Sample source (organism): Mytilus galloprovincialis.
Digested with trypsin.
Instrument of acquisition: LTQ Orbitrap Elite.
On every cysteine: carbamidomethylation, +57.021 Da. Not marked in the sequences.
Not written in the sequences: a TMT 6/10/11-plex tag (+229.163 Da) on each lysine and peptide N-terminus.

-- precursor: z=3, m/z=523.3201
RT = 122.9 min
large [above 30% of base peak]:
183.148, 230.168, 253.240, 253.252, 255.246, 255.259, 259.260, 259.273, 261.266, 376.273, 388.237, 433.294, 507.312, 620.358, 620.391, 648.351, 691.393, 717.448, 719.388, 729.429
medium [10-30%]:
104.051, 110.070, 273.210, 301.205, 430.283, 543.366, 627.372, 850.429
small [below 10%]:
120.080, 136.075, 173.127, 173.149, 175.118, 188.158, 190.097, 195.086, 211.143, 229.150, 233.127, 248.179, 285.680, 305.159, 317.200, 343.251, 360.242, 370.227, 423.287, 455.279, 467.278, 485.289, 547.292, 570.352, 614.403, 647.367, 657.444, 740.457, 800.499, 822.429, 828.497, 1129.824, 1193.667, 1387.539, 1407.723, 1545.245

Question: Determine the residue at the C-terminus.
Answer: K, that is, lysine.

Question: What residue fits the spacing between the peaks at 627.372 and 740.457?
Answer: Subtraction gives 113.085, which matches the residue mass of leucine or isoleucine (L/I) (113.084).

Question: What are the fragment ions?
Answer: 376.273 = y1 | 433.294 = y2 | 570.352 = y3 | 285.680 = y3++ | 627.372 = y4 | 740.457 = y5 | 317.200 = b1 | 430.283 = b2 | 543.366 = b3 | 614.403 = b4 | 729.429 = b5 | 828.497 = b6 | 800.499 = a6 | 110.070 = imm. H | 230.168 = tag ion

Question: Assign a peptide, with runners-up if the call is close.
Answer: SLLADVIGHGK
Confidence: 0.99

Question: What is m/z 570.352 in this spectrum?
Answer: The peak at m/z 570.352 is y3: the last 3 residues (HGK), charge 1+.

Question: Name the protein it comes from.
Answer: Tudor domain-containing protein 1/4/6/7 (MGAL_10B019695, A0A8B6FKG4), residues 2371 to 2381.

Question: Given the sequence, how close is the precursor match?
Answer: The calculated m/z comes out at 523.3239, for an error of -7.3 ppm.